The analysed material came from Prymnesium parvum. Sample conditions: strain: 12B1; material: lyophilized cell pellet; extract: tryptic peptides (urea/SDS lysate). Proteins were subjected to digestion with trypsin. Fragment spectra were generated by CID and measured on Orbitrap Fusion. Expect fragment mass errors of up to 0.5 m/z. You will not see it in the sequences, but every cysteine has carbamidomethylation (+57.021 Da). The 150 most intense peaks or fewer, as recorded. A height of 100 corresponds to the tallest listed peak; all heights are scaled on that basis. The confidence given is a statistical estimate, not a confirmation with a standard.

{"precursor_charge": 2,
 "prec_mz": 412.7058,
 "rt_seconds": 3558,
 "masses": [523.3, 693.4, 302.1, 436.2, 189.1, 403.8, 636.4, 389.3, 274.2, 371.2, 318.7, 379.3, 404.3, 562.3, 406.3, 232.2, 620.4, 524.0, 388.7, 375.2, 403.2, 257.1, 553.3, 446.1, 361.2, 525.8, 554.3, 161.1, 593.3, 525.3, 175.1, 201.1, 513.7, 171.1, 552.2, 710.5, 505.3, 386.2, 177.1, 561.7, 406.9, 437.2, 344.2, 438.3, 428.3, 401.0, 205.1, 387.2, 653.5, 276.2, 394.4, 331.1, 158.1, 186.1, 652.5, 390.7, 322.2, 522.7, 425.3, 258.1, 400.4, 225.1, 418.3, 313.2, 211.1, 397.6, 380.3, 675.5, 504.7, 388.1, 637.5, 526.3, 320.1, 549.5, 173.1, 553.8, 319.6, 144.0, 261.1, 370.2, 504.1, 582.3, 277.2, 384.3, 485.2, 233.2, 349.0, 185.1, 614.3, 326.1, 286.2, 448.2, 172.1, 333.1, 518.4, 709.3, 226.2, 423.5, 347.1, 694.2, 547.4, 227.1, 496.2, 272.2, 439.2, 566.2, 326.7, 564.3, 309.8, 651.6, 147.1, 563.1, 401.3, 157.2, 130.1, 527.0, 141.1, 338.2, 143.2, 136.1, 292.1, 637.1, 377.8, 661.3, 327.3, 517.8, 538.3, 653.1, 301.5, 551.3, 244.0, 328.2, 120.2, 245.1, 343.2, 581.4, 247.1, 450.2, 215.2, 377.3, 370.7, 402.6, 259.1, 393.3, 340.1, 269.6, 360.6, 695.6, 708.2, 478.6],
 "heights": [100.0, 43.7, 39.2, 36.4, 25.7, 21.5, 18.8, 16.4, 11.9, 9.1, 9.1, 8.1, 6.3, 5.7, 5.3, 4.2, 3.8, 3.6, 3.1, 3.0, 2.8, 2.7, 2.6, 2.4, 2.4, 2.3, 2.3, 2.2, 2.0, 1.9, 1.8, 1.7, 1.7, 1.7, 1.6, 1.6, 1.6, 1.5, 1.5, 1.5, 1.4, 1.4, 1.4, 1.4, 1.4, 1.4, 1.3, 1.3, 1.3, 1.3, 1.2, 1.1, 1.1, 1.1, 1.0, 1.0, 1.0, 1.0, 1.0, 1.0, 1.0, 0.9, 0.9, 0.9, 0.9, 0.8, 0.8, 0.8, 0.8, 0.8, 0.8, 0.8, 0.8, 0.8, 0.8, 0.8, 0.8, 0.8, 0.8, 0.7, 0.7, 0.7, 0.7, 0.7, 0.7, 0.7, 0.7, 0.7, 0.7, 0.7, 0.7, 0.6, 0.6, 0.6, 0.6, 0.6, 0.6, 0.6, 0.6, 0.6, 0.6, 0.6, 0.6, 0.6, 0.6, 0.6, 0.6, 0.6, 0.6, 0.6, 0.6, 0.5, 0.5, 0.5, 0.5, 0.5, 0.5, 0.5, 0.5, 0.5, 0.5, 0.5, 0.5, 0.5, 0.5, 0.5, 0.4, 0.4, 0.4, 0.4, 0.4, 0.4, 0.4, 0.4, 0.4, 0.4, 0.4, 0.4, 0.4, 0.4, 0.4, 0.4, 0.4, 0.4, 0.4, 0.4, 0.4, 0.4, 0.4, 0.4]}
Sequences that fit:
#1 MGISGFGR 99%
Mass error: -4.9 ppm
Share of listed intensity explained: 72%
Backbone bonds with an ion: 6 of 7
Organism: Prymnesium parvum
Precursor neutral mass: 823.397 Da
Peak annotations:
- 161.1: a(2)
- 189.1: b(2)
- 232.2: y(2)
- 274.2: a(3)
- 302.1: b(3)
- 318.7: y(6) 2+
- 371.2: b(4)-H2O
- 379.3: y(3)
- 380.3: y(3) isotope
- 389.3: b(4)
- 403.8: p-H2O 2+
- 436.2: y(4)
- 437.2: y(4) isotope
- 446.1: b(5)
- 523.3: y(5)
- 593.3: b(6)
- 636.4: y(6)
- 693.4: y(7)
- 694.2: y(7) isotope